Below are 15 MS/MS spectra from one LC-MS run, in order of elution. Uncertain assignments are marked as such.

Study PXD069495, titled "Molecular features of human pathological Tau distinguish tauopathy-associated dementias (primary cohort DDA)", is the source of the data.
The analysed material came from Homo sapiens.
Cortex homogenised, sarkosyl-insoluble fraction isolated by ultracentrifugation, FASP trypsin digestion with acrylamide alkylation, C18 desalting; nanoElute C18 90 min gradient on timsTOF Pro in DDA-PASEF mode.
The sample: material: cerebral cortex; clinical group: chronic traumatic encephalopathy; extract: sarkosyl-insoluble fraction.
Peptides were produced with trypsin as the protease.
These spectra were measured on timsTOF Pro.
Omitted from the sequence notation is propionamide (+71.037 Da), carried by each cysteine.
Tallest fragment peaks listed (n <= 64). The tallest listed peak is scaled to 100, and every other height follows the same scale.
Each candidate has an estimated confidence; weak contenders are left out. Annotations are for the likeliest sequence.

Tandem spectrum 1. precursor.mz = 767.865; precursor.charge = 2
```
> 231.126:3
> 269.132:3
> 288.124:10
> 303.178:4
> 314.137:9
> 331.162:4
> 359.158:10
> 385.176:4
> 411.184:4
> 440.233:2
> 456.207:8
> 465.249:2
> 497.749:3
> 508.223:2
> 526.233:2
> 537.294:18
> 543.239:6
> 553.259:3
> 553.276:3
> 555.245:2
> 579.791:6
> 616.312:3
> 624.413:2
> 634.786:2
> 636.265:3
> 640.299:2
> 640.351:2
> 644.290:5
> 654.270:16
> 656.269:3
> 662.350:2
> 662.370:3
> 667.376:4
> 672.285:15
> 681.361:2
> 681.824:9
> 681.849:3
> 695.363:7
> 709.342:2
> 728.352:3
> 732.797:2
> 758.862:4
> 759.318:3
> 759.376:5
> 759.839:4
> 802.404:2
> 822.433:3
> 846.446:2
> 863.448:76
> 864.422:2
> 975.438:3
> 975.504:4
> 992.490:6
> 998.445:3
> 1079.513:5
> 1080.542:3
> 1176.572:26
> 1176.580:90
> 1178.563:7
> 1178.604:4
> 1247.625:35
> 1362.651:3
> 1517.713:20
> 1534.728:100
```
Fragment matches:
288.124 b(3)
303.178 y(2)
314.137 int. PSE
331.162 a(4)
359.158 b(4)
440.233 y(3)
456.207 b(5)
537.294 y(4)
543.239 b(6)
553.259 int. PSEPAA
579.791 y(11)-H2O++
644.290 a(7)
654.270 b(7)-H2O
672.285 b(7)
681.824 y(13)++
695.363 y(6)
758.862 prec-H2O++
863.448 y(8)
992.490 y(9)
998.445 b(11)
1079.513 y(10)
1176.572 y(11)
1247.625 y(12)
1362.651 y(13)
1534.728 prec
Best candidate: TADAPSEPAASPHQR
Match confidence: firm, 99%
Modifications: none
Molecular formula: C63H99N21O24
Theoretical neutral mass: 1533.7172 Da

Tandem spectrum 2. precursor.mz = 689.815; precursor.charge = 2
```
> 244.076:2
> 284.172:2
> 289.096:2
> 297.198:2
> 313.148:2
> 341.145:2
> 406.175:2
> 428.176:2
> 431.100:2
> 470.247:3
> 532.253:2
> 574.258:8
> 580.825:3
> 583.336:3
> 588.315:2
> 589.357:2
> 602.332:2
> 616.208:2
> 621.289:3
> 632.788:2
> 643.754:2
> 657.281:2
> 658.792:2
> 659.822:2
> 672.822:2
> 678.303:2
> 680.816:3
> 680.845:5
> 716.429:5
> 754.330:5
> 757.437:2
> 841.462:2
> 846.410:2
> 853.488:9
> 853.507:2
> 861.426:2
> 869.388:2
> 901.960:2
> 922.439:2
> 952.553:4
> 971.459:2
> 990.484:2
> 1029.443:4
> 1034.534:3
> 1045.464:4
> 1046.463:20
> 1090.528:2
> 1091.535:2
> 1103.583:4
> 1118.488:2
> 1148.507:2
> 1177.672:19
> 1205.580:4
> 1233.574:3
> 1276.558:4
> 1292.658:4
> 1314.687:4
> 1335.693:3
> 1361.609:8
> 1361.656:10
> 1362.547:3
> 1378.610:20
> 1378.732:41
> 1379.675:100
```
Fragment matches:
284.172 y(2)
289.096 b(2)
470.247 y(3)
583.336 y(4)
616.208 b(5)-NH3
680.816 prec-H2O++
861.426 y(6)
971.459 y(7)-H2O
1090.528 y(8)
1091.535 y(8) iso1
1378.610 prec
Best candidate: CNTQDYIWHK
Match confidence: good, 90%
Modifications: only the fixed ones
Molecular formula: C61H87N17O18S
Theoretical neutral mass: 1377.6136 Da

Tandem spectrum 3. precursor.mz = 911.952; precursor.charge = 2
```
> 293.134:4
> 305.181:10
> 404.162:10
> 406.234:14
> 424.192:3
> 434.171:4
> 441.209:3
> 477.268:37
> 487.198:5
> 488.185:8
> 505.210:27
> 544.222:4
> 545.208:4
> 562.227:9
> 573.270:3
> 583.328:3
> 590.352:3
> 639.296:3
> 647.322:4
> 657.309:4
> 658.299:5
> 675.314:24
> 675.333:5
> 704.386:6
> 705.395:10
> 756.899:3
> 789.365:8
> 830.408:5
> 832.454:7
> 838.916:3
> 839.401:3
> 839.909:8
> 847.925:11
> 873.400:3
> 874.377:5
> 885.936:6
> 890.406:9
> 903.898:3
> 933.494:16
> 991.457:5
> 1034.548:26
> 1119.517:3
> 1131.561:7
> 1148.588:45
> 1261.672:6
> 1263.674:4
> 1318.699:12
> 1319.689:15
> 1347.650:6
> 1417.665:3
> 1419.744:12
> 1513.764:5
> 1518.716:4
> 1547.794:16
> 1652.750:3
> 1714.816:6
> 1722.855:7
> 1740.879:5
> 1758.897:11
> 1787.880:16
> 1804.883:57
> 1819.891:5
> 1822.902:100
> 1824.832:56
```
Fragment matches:
305.181 y(3)
404.162 b(4)
406.234 y(4)
434.171 int. M[Oxidation]QTG
441.209 b(5)-CH4SO
477.268 y(5)
487.198 b(5)-H2O
488.185 b(5)-NH3
505.210 b(5)
544.222 b(6)-H2O
545.208 b(6)-NH3
562.227 b(6)
590.352 y(6)
647.322 a(7)
657.309 b(7)-H2O
658.299 b(7)-NH3
675.314 b(7)
704.386 y(7)
789.365 b(8)
832.454 y(8)
838.916 y(16)-H2O++
839.401 y(16)-NH3++
847.925 y(16)++
890.406 b(9)
933.494 y(9)
991.457 b(10)
1034.548 y(10)
1119.517 b(11)
1131.561 y(11)-NH3
1148.588 y(11)
1261.672 y(12)
1318.699 y(13)
1417.665 b(14)
1419.744 y(14)
1518.716 b(15)
1547.794 y(15)
1822.902 prec
Best candidate: GAM[Oxidation]QTGLNTTQNIATGTK
Match confidence: firm, 99%
Modifications: oxidation on M3
Molecular formula: C73H127N23O29S
Theoretical neutral mass: 1821.8891 Da

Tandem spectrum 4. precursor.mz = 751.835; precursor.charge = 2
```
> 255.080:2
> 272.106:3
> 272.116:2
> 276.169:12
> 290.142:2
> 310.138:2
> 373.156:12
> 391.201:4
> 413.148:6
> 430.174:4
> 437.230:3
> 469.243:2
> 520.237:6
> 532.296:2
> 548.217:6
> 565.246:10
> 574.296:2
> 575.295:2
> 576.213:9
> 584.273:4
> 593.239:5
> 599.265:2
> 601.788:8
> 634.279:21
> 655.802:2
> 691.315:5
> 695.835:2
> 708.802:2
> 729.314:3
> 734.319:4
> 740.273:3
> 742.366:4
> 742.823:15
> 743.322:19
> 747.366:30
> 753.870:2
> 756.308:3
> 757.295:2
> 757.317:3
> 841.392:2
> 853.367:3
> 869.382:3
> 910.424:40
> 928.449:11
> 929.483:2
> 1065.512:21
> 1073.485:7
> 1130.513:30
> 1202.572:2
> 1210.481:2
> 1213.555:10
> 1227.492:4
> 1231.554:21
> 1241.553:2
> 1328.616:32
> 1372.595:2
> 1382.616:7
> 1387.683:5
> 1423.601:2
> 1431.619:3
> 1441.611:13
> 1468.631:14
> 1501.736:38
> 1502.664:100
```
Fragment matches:
272.106 b(2)
276.169 y(2)
373.156 b(3)
430.174 b(4)
520.237 y(4)
565.246 a(5)
593.239 b(5)
634.279 y(5)
655.802 y(11)-H2O++
742.823 prec-H2O++
743.322 prec-NH3++
747.366 y(6)
756.308 b(6)
841.392 a(7)
869.382 b(7)
910.424 y(7)
1073.485 y(8)
1130.513 y(9)
1210.481 b(10)-NH3
1213.555 y(10)-H2O
1227.492 b(10)
1231.554 y(10)
1328.616 y(11)
1502.664 prec
Best candidate: CPTGYYLNEDTR
Match confidence: firm, 99%
Modifications: only the fixed ones
Molecular formula: C64H95N17O23S
Theoretical neutral mass: 1501.6507 Da

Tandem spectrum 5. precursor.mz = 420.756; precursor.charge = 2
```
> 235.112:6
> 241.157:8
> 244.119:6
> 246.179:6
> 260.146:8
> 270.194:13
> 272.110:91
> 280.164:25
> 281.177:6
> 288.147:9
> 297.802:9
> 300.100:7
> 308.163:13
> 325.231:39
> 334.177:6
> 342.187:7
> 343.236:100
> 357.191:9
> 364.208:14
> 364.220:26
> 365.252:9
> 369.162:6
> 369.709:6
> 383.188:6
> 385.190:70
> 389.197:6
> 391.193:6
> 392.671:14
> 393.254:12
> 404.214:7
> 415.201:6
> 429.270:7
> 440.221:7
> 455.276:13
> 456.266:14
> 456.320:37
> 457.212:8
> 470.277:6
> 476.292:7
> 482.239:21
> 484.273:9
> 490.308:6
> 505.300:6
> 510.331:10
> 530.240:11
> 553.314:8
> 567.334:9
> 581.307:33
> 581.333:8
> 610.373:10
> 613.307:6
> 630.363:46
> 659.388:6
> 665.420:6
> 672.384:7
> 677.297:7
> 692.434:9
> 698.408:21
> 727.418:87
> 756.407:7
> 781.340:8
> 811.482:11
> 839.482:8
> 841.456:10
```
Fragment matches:
246.179 y(2)
343.236 y(3)
357.191 a(3)
364.208 y(6)++
385.190 b(3)
456.320 y(4)
581.307 int. PCLPV
630.363 y(5)
727.418 y(6)
Best candidate: LPCLPVK
Match confidence: good, 95%
Modifications: only the fixed ones
Molecular formula: C39H69N9O9S
Theoretical neutral mass: 839.4939 Da

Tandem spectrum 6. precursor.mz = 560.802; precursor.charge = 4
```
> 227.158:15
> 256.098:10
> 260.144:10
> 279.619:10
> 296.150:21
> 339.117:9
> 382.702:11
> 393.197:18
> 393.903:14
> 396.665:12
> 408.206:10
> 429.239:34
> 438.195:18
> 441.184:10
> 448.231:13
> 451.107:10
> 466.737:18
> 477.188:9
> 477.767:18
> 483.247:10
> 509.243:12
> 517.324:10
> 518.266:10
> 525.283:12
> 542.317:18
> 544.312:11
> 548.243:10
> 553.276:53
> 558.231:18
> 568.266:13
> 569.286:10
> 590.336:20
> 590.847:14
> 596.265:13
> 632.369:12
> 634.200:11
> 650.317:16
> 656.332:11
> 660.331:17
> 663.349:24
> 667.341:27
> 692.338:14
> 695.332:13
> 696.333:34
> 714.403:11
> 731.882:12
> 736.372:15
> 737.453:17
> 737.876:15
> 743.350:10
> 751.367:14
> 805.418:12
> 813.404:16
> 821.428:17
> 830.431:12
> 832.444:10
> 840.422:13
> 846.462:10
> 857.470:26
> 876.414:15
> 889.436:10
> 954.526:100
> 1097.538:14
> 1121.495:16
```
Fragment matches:
393.903 y(11)+++
429.239 y(8)++
477.767 y(9)++
509.243 int. PYFT
517.324 y(5)
525.283 a(5)
553.276 b(5)
590.336 y(11)++
596.265 int. PPQDSA
632.369 y(6)
650.317 b(6)
663.349 int. PKPPQD
714.403 y(13)++
731.882 b(13)-H2O++
813.404 b(7)
857.470 y(8)
954.526 y(9)
Best candidate: SQSHLPYFTPKPPQDSAVIK
Match confidence: good, 90%
Modifications: none
Molecular formula: C103H158N26O30
Theoretical neutral mass: 2239.1637 Da

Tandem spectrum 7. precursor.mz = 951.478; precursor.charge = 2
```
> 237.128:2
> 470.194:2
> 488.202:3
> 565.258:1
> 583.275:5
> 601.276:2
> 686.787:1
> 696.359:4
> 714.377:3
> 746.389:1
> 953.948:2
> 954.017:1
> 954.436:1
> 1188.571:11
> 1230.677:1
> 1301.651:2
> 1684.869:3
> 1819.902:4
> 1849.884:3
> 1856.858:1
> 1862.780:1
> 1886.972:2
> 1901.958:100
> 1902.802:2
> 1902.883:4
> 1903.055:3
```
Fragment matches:
470.194 b(4)-H2O
488.202 b(4)
583.275 b(5)-H2O
601.276 b(5)
696.359 b(6)-H2O
714.377 b(6)
1188.571 y(10)
1301.651 y(11)
Best candidate: EEQTILPGDNLITECR
Match confidence: tentative, 60%

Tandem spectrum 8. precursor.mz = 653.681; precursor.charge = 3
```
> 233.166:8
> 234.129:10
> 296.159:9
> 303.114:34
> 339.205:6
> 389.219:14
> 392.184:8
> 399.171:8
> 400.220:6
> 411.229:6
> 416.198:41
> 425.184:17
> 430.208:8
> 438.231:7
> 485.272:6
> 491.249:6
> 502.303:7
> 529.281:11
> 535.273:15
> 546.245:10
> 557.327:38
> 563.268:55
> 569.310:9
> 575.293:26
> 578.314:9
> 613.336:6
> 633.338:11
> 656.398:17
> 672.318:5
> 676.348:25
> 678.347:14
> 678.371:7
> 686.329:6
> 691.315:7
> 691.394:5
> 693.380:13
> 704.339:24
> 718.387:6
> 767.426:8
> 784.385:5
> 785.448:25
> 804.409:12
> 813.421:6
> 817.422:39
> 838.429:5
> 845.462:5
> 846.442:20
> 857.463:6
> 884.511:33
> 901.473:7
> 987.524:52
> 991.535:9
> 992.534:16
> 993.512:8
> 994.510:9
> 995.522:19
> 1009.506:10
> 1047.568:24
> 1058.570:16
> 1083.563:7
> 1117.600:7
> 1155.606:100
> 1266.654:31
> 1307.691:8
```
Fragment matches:
303.114 b(2)
339.205 int. IQP
389.219 int. QLF
399.171 b(3)-NH3
416.198 b(3)
438.231 y(3)
502.303 int. QLFI
535.273 a(4)
546.245 b(4)-NH3
563.268 b(4)
569.310 y(10)-H2O++
575.293 y(4)
578.314 y(10)++
633.338 y(11)-H2O++
676.348 b(5)
686.329 y(5)-H2O
704.339 y(5)
804.409 b(6)
817.422 y(6)
901.473 b(7)
987.524 y(8)
1058.570 y(9)
1155.606 y(10)
1266.654 y(11)-NH3
Best candidate: CQLFIQPAGILEHQYK
Match confidence: firm, 99%
Modifications: only the fixed ones
Molecular formula: C90H139N23O24S
Theoretical neutral mass: 1958.0084 Da

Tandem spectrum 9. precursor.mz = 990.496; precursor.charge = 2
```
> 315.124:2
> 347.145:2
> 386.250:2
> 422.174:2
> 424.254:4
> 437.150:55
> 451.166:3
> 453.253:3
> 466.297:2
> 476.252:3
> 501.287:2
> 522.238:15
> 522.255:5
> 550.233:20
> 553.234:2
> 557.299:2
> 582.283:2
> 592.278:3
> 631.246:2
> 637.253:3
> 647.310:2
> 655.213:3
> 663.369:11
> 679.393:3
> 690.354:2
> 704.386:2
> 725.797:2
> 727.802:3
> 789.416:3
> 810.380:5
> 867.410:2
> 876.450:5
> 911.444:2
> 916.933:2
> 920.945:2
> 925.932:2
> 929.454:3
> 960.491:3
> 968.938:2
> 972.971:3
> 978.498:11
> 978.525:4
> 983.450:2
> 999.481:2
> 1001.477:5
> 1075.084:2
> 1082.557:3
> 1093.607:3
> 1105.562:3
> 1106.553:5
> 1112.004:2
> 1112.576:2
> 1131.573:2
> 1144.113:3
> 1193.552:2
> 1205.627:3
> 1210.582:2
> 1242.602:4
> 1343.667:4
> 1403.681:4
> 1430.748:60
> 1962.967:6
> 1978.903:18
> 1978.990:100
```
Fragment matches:
437.150 b(3)
522.238 a(4)
550.233 b(4)
663.369 y(6)
960.491 y(9)-H2O
978.498 y(9)
1205.627 y(11)
1430.748 y(13)
Best candidate: CFDIPQNISEVSTSLQK
Match confidence: good, 90%
Modifications: only the fixed ones
Molecular formula: C85H138N22O30S
Theoretical neutral mass: 1978.9670 Da

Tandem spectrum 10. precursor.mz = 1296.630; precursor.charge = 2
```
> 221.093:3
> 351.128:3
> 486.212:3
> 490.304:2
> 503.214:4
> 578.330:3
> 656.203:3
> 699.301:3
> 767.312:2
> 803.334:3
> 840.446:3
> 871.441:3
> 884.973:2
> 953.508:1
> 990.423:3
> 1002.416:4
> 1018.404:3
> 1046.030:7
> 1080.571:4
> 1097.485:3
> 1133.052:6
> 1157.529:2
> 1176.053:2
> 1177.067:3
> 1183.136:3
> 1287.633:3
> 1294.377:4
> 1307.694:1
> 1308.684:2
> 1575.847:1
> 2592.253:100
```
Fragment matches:
490.304 y(4)
990.423 a(9)
1018.404 b(9)
1080.571 y(9)
1176.053 y(21)++
1287.633 prec-H2O++
1307.694 y(11)
2592.253 prec
Best candidate: QISCPDSSEPAVQVQLDFSTLTR
Match confidence: tentative, 60%

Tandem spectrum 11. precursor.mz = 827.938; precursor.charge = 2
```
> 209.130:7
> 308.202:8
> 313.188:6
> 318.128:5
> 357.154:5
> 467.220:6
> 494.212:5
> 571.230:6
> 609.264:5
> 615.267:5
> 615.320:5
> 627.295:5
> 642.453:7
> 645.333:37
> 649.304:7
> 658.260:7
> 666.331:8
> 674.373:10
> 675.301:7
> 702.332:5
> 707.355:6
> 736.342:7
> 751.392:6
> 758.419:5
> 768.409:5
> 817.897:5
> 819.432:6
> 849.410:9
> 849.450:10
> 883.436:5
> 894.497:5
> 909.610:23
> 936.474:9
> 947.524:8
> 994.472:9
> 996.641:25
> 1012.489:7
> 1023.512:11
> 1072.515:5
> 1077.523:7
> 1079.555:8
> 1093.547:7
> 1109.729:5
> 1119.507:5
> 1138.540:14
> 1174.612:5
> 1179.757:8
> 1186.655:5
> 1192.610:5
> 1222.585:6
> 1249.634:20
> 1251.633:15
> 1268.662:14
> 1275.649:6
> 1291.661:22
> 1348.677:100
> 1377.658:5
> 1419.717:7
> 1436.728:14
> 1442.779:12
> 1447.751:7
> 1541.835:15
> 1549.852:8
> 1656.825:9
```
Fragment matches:
645.333 y(11)++
947.524 y(8)
1174.612 y(10)-H2O
1192.610 y(10)
1419.717 y(12)-NH3
1436.728 y(12)
Best candidate: AFFPNMVNM[Oxidation]IVLDK
Match confidence: good, 85%
Modifications: oxidation on M9
Molecular formula: C76H119N17O20S2
Theoretical neutral mass: 1653.8259 Da

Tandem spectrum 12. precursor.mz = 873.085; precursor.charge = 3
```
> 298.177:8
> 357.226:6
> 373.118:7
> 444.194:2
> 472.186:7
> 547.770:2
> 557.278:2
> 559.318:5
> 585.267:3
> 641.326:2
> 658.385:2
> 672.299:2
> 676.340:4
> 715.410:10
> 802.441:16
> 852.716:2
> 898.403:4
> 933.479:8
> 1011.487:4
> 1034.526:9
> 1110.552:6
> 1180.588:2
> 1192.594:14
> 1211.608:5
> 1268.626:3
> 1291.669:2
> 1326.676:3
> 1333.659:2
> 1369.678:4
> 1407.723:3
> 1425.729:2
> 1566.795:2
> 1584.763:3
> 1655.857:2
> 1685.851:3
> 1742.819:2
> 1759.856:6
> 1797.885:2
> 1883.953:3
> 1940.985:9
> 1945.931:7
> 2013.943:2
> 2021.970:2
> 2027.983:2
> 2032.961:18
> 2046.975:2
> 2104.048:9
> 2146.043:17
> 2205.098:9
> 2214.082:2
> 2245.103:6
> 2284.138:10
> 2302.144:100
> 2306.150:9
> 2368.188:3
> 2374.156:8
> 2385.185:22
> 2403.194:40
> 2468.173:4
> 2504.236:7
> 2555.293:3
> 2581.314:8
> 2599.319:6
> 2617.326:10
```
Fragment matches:
444.194 a(4)
472.186 b(4)
557.278 a(5)
585.267 b(5)
2032.961 y(19)
2146.043 y(20)
Best candidate: YHGNLTGRAHFPTLATEVDTSSDK
Match confidence: tentative, 60%

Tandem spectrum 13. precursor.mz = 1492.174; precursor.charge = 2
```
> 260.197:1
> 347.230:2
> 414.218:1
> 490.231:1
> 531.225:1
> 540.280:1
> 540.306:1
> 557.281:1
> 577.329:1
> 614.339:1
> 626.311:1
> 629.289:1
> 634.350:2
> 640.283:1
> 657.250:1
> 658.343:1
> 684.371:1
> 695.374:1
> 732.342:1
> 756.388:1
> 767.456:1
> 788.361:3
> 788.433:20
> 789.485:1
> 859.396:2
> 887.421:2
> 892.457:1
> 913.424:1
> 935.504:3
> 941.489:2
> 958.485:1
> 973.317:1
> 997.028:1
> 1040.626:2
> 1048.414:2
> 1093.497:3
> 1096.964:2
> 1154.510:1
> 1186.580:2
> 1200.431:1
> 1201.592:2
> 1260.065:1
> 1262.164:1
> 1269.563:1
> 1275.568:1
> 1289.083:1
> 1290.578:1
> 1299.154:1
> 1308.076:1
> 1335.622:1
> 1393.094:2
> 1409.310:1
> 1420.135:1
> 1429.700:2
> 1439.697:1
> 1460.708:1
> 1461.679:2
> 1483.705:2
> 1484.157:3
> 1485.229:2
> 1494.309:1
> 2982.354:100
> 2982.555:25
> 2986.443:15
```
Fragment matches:
260.197 y(2)
347.230 y(3)
788.361 b(7)
788.433 y(7)
859.396 b(8)
935.504 y(8)
1093.497 b(10)
Best candidate: VEQLCSGAAYCQFMDM[Oxidation]LFPGCISLK
Match confidence: tentative, 45%
Other candidates: VEQLCSGAAYCQFM[Oxidation]DMLFPGCISLK [tentative, 45%]
The doubt is over which residue is modified.

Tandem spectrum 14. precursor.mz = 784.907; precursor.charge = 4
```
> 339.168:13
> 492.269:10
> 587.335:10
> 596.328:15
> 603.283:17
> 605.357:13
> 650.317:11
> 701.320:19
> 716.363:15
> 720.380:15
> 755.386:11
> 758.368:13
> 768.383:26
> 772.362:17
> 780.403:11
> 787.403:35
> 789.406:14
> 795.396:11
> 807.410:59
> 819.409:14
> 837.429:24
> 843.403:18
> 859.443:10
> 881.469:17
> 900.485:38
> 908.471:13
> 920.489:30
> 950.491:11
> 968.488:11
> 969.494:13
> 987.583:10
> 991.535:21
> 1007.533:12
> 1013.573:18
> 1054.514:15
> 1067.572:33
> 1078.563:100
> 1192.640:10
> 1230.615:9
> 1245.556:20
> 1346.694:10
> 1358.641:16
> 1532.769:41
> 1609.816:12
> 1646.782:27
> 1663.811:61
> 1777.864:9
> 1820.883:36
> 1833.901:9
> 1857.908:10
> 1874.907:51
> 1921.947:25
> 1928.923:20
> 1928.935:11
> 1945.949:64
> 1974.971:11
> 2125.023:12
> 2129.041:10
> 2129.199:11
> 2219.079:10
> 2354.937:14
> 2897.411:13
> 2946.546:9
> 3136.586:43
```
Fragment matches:
339.168 y(5)++
780.403 prec-H2O++++
991.535 b(9)
1646.782 b(15)-NH3
1663.811 b(15)
1777.864 b(16)
2129.041 y(19)-NH3
3136.586 prec
Best candidate: YYANVIGPIQCEGLANLGVTQIACAEKR
Match confidence: tentative, 45%

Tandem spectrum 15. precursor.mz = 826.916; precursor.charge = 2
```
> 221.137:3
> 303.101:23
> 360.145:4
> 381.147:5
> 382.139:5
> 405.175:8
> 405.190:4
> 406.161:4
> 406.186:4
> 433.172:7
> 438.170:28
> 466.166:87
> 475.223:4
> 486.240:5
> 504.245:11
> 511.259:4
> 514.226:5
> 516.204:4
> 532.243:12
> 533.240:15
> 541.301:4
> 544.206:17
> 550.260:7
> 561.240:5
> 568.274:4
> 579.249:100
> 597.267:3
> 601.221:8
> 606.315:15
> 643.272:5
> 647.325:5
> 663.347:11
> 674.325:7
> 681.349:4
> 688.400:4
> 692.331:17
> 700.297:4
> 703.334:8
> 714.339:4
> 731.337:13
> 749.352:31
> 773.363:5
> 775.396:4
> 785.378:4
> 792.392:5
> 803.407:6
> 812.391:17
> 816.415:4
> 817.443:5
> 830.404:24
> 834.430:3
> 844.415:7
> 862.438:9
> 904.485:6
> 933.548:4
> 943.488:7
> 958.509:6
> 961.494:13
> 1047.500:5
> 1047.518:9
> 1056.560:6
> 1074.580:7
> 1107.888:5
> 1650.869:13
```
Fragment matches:
433.172 y(3)-NH3
561.240 y(4)-H2O
579.249 y(4)
674.325 y(5)-H2O
692.331 y(5)
731.337 b(7)-H2O
749.352 b(7)
844.415 b(8)-H2O
862.438 b(8)
904.485 y(7)
943.488 b(9)-H2O
958.509 y(8)-NH3
961.494 b(9)
1056.560 b(10)-H2O
1074.580 b(10)
Best candidate: ELASYNAIVLEECK
Match confidence: good, 90%
Modifications: only the fixed ones
Molecular formula: C72H117N17O25S
Theoretical neutral mass: 1651.8127 Da